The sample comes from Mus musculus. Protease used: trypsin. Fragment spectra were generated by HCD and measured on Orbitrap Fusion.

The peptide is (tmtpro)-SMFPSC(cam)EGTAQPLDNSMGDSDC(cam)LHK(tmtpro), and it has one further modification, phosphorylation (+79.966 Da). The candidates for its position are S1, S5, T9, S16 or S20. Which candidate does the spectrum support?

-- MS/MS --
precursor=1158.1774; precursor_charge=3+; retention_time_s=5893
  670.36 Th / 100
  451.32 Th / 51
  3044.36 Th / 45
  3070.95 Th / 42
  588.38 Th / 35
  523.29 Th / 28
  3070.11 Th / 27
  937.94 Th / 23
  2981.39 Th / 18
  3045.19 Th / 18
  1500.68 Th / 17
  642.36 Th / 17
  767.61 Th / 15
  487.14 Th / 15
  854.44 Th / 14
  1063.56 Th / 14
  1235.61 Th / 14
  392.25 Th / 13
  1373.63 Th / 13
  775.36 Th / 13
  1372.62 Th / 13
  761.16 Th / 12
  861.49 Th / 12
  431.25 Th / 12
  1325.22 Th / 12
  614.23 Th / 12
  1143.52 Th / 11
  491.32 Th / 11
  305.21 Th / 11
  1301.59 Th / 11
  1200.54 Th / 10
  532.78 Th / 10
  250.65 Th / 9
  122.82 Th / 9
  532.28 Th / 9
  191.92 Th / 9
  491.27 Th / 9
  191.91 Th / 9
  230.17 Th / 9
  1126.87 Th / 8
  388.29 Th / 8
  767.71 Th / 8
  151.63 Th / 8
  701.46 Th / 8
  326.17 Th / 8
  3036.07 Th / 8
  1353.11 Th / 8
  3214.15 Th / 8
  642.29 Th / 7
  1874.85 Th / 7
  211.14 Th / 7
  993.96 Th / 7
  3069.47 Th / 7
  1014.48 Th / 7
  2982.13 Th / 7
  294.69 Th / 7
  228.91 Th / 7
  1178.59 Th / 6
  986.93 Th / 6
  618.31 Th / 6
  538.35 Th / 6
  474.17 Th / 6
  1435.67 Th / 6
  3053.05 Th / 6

The site of modification is S16; the peptide is (tmtpro)-SMFPSC(cam)EGTAQPLDNS(ph)MGDSDC(cam)LHK(tmtpro). Localization to S16 is in line with y(6)++ at 532.28, y(6) at 1063.56 and y(8) at 1235.61; localization to S20 is not. The ion evidence from b(9) at 1301.59, b(10) at 1372.62 and b(11) at 1500.68 matches a modified S16 and not a modification on T9. Checked against b(5) at 854.44, b(10) at 1372.62 and b(11) at 1500.68: S16 fits, no fit for S5.

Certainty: 0.99
Fragment annotation: 670.36 [b(3)]; 451.32 [y(1)]; 588.38 [y(2)]; 523.29 [b(2)]; 937.94 [y(14)-H3PO4++]; 1500.68 [b(11)]; 642.36 [a(3)]; 854.44 [b(5)]; 1063.56 [y(6)]; 1235.61 [y(8)]; 392.25 [b(1)]; 1373.63 [b(10) iso1]; 775.36 [y(11)-H3PO4++]; 1372.62 [b(10)]; 861.49 [y(4)]; 431.25 [y(4)++]; 1143.52 [b(7)]; 305.21 [whole tag]; 1301.59 [b(9)]; 1200.54 [b(8)]; 532.78 [y(6)++ iso1]; 532.28 [y(6)++]; 701.46 [y(3)]; 326.17 [int PLD]; 1353.11 [y(22)-H3PO4++]; 211.14 [int PL]; 1014.48 [b(6)]; 294.69 [y(2)++]; 1178.59 [y(7)]; 986.93 [y(14)++]; 618.31 [y(8)++]; 474.17 [int PSC(cam)E]; 1435.67 [y(10)-H3PO4]